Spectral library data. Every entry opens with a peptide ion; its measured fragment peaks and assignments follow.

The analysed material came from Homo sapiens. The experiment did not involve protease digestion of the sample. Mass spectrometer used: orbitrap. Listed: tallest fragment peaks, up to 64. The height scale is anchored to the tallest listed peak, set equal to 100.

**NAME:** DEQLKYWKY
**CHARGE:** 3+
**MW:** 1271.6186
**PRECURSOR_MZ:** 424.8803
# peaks
#1 [120.0796]=35
#2 [123.0418]=6
#3 [123.0808]=7
#4 [129.0661]=5
#5 [129.1026]=100
#6 [136.0761]=49 (immonium Y)
#7 [151.0760]=5
#8 [159.0922]=16 (immonium W)
#9 [165.0551]=11
#10 [169.0862]=8
#11 [170.0606]=7
#12 [181.0612]=15
#13 [181.0841]=5
#14 [191.0822]=4
#15 [195.1008]=5
#16 [197.1288]=5
#17 [199.0720]=6
#18 [207.1009]=5
#19 [207.1135]=4
#20 [209.0791]=17
#21 [217.0827]=22 (a2)
#22 [223.0955]=7
#23 [225.0738]=4
#24 [237.1110]=8
#25 [239.0902]=7
#26 [242.1873]=4
#27 [244.2139]=4
#28 [245.0791]=6 (b2)
#29 [251.1279]=5
#30 [253.1065]=6
#31 [259.1229]=6
#32 [267.1226]=8
#33 [269.1618]=9
#34 [293.1340]=5
#35 [294.1652]=4
#36 [295.1522]=4
#37 [298.1556]=13
#38 [310.1770]=19 (y2)
#39 [311.1480]=4
#40 [315.1824]=6
#41 [322.1562]=5
#42 [325.1637]=4
#43 [337.1628]=9
#44 [350.1508]=9
#45 [351.1779]=6
#46 [361.1650]=5
#47 [363.1553]=12
#48 [367.1730]=4
#49 [375.1344]=4
#50 [379.1745]=4
#51 [407.1698]=9
#52 [407.2079]=7
#53 [478.2461]=7 (y3-H2O)
#54 [496.2560]=8 (y3)
#55 [498.2736]=4
#56 [501.1737]=4
#57 [516.2846]=6
#58 [531.3453]=4
#59 [539.3199]=14
#60 [641.3287]=4
#61 [659.3204]=6 (y4)
#62 [677.4125]=4
#63 [702.3636]=5
#64 [1010.5412]=4
Chance of being right: 98%